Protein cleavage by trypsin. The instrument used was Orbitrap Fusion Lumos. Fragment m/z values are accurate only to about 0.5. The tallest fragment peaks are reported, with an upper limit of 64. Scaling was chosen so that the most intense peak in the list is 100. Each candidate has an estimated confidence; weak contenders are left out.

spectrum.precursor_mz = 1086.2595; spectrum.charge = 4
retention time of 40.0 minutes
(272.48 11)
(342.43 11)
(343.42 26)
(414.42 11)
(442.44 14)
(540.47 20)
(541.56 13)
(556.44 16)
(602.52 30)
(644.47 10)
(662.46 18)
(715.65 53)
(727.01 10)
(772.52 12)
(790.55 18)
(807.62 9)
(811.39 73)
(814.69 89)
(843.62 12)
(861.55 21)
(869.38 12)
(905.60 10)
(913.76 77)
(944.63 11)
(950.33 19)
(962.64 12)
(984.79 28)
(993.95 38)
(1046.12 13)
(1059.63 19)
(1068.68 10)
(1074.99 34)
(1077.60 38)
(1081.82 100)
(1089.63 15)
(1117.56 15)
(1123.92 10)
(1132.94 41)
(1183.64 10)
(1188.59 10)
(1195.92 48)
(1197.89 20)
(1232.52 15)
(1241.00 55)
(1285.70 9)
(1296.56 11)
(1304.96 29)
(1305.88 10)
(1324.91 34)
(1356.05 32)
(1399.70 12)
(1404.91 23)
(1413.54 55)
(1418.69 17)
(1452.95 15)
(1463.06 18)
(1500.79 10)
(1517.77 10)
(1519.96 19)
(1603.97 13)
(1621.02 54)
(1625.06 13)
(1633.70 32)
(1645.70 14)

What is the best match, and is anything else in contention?
GVDAVGYQATDPEDVDTESEDYSYDPAKENPAVVINSLIR
Estimated probability: 99%
Runners-up: none in contention

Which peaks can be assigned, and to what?
343.42	b4
414.42	a5
442.44	b5
602.52	y5
644.47	b7-H2O
662.46	b7
715.65	y6
727.01	y13²⁺
772.52	b8-H2O
790.55	b8
811.39	y15²⁺
814.69	y7
843.62	b9-H2O
861.55	b9
913.76	y8
944.63	b10-H2O
950.33	y17²⁺
962.64	b10
984.79	y9
993.95	y18²⁺
1059.63	b11-H2O
1077.60	b11
1081.82	y10
1123.92	y20-H2O²⁺
1132.94	y20²⁺
1195.92	y11
1241.00	y22²⁺
1285.70	b13-H2O
1324.91	y12
1356.05	y24²⁺
1413.54	y25²⁺
1418.69	b14
1452.95	y13
1463.06	y26²⁺
1500.79	b15-NH3 or b28-H2O²⁺
1517.77	b15
1603.97	y15-NH3
1621.02	y15
1633.70	y29²⁺